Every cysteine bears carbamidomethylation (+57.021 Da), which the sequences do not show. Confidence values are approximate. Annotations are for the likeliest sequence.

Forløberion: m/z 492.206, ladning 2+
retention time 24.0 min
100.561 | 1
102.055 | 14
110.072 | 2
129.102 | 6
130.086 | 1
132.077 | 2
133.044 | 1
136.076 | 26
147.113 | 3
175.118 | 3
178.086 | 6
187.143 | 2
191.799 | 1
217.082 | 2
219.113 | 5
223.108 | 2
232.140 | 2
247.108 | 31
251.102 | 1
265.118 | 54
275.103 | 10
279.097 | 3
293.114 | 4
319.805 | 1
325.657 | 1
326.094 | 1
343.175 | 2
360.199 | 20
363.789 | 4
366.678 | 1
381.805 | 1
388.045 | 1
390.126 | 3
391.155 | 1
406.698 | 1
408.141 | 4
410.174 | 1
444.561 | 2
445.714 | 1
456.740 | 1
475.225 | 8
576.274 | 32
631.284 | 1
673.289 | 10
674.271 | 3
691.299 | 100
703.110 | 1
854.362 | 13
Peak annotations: 175.118 is y1 | 232.140 is y2 | 360.199 is y3 | 475.225 is y4 | 576.274 is y5 | 691.299 is y6 | 854.362 is y7 | 293.114 is b2 | 408.141 is b3 | 343.175 is y3-NH3 | 673.289 is y6-H2O | 674.271 is y6-NH3 | 275.103 is b2-H2O | 390.126 is b3-H2O | 102.055 is a1 | 265.118 is a2 | 217.082 is internal DT | 251.102 is internal YD-CO | 279.097 is internal YD | 136.076 is Imm-Y
Sequence: (+42.01)-SYDTDQGR (confidence 99%)
Modifications: acetylation on the N-terminus; Elemental formula: C39H58N12O18; Theoretical neutral mass: 982.3992 Da; Matched intensity: 79%; Protein: Ketosamine-3-kinase (FN3KRP, Q9HA64); Protein positions: 30-37; Neutral mass: 982.397 Da

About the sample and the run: This one is from Homo sapiens. Protease used: trypsin. Fragmentation | HCD.